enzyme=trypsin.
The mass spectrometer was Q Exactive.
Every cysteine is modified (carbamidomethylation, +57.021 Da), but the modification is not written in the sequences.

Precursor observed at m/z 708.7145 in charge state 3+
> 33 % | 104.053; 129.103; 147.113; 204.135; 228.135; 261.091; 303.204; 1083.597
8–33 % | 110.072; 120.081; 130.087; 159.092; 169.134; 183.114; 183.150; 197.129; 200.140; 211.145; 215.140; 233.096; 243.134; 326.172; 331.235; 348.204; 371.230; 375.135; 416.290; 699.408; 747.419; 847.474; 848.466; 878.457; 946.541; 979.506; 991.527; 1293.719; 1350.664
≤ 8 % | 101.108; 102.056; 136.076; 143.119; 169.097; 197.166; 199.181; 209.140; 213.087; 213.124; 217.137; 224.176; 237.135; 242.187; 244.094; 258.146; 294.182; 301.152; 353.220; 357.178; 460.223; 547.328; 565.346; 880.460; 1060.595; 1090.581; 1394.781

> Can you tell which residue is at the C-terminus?
It is lysine (K).

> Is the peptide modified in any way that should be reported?
No reportable modification.

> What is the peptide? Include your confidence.
GGIMEIETPIHVSNVMIVGK
Confidence in the match: 99%

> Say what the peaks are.
101.11 [K immonium]; 102.06 [E immonium]; 104.05 [M immonium]; 110.07 [H immonium]; 129.10 [y1-H2O]; 130.09 [y1-NH3]; 147.11 [y1]; 183.15 [int(PI-CO)]; 200.14 [a3]; 204.14 [y2]; 209.14 [int(HV-CO)]; 211.15 [int(PI)]; 215.14 [int(EI-CO)]; 228.14 [b3]; 233.10 [int(ME-CO)]; 237.14 [int(HV)]; 243.13 [int(EI)]; 261.09 [int(ME)]; 301.15 [int(VSN)]; 303.20 [y3]; 348.20 [int(PIH)]; 416.29 [y4]; 547.33 [y5]; 847.47 [y8]; 946.54 [y9]; 1083.60 [y10]; 1394.78 [y13]

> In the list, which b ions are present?
b3.